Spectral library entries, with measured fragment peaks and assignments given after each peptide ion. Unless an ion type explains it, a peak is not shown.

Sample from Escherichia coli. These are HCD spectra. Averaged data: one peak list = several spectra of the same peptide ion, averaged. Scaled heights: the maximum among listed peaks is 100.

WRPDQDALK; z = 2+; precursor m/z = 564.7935
84.045 <13> <imm. Q-17>
84.081 <46> <imm. K-17>
86.097 <100> <imm. L/I>
101.071 <6> <imm. Q>
129.102 <47> <y1-18>
130.086 <37> <y1-17>
147.113 <58> <y1>
260.197 <14> <y2>
326.161 <12> <b2-17>
331.234 <11> <y3>
343.188 <9> <b2>
555.267 <11> <b4>
786.399 <7> <y7>
798.352 <28> <b6>
869.389 <23> <b7>
954.479 <8> <a8>
982.471 <9> <b8>
Match confidence: 0.99